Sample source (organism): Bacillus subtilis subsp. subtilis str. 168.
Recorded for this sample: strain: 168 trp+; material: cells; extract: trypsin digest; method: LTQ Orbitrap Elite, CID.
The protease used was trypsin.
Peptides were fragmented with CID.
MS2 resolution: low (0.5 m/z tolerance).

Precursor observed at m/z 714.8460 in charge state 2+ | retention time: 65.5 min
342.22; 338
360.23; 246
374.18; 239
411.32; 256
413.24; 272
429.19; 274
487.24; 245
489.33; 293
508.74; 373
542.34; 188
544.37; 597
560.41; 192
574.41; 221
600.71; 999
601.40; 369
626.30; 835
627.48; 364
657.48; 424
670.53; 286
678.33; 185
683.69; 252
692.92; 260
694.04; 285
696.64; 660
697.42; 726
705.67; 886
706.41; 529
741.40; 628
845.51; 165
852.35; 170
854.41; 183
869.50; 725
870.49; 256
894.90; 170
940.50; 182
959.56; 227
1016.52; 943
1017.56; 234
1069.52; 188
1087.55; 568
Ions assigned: y3 +GQR 360.23, y4 +E 489.33, y5 +H 626.30, y6 +D 741.40, y7 +Q 869.50, y8 +F 1016.52, y8++ 508.74, y9 +A 1087.55, y9++ 544.37, y10++ +L 600.71, y11++ +I 657.48, b3 +DIL 342.22, b4 +A 413.24, b5 +F 560.41, b8 +QDH 940.50, b9 +E 1069.52, y7-NH3 852.35, b5-H2O 542.34, p-H2O++ 705.67, y5 isotope 627.48, y7 isotope 870.49, y8 isotope 1017.56
Assignment: DILAFQDHEGQR
Match probability: 99%
Could also be: none in contention
Modified residues: none; Elemental formula: C61H93N19O21; Calculated mass: 1427.6793 Da; Precursor error: -1.3 ppm; Bond coverage: 9 of 11; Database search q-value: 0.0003; Protein: Putative ring-cleaving dioxygenase MhqA (mhqA, O34689); Protein positions: 114-125